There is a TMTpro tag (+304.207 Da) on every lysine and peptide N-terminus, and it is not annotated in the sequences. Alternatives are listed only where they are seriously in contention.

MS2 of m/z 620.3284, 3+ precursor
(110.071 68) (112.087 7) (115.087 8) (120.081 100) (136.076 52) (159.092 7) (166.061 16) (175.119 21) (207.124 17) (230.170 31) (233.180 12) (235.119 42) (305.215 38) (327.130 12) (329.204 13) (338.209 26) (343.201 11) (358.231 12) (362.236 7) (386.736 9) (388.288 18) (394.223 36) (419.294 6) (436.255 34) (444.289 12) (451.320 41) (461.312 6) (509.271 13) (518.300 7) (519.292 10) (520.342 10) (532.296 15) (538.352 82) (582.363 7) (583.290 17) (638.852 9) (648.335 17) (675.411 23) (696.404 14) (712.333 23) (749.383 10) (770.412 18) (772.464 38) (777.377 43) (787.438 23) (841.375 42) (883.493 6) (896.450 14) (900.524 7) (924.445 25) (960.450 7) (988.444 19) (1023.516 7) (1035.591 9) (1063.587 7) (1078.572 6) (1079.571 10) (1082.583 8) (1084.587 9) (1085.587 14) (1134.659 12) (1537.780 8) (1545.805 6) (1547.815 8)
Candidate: MM(+15.99)EEFVPHSK [98%]
Modified residues: oxidation on M2; Chemical formula: C70[13C]14H133N15[15N]4O23S2; Cleavages seen: 9 of 9; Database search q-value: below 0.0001; Protein match: Nck-associated protein 1 (NCKAP1, Q9Y2A7); Residues: 192-201; Precursor neutral mass: 1857.963 Da; Order not shown by the fragments: none
Assigned peaks:
451.320	y1
538.352	y2
675.411	y3
338.209	y3++
772.464	y4
386.736	y4++
638.852	y8++
436.255	b1
583.290	b2
712.333	b3
841.375	b4
988.444	b5
520.342	y2-H2O
329.204	y3-H2O++
519.292	b2-CH4SO
648.335	b3-CH4SO
777.377	b4-CH4SO
924.445	b5-CH4SO
1023.516	b6-CH4SO
960.450	a5
207.124	internal PH-CO
235.119	internal PH
110.071	H immonium
120.081	F immonium
305.215	tag ion

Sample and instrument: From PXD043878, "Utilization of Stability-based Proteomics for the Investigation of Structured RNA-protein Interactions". Species sampled: Homo sapiens. Sample details: strain: LNCaP; material: nuclear lysate. The digest was prepared with trypsin. Instrument and fragmentation method: Orbitrap Exploris 480, HCD.